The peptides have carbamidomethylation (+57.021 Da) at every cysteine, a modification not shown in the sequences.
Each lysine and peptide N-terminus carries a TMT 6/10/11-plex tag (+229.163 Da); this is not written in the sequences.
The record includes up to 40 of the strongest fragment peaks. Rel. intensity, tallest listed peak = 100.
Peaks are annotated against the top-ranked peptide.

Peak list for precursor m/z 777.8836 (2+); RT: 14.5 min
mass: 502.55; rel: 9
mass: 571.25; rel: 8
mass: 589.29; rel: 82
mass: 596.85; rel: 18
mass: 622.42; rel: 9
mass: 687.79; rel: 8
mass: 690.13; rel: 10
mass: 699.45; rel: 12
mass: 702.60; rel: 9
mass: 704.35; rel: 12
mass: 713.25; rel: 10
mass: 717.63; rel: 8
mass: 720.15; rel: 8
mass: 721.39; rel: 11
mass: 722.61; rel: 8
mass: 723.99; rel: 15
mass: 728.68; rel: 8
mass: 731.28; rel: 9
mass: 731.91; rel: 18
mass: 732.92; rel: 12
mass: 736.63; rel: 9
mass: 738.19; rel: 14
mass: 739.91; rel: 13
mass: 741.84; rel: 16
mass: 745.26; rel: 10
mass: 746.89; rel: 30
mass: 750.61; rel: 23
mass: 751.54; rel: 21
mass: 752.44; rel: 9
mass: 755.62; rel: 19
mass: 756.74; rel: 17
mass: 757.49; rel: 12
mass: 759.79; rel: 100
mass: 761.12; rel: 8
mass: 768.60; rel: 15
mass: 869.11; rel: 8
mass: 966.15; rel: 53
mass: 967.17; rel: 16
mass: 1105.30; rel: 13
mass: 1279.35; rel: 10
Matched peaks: b4 at 589.29, y9 at 966.15, y9 isotope at 967.17, prec-H2O++ at 768.60, b9 at 1105.30, b11 at 1279.35, b4-H2O at 571.25, y8 at 869.11
Shortlist:
- QGSSPPPPQSSQE, 90%
Calculated mass: 1553.7525 Da
Matched intensity: 29%
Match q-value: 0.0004
Source protein: E3 ubiquitin-protein ligase MARCHF6 (MARCHF6, O60337)
Residues: 898-910

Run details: Sample organism: Homo sapiens. The study tests whether modulating Wnt signalling (WNT3A, WNT4, WNT5A, WNT5B, WNT5A plus WNT5B, or the tankyrase inhibitor G007-LK) helps hiPSC-derived stage 7 insulin-producing cells mature toward adult human islets. Cells from three hiPSC lines at stages S6, S7 day 7, S7 day 14 and Wnt-modulated S7 cells, together with pooled adult human islets, were compared by TMT 11-plex global proteomics. Each LC-MS run is one basic-pH fraction of a multiplexed pool, so each run holds all conditions. Experimental condition: run type: fraction series; material: hiPSC-derived pancreatic endocrine cells and adult pancreatic islets (mixed in TMT pool); extract: basic pH reversed-phase peptide fraction. Enzymatic digestion was performed using trypsin. Spectra were recorded on Orbitrap Fusion using CID fragmentation. Fragment m/z values are accurate only to about 0.5.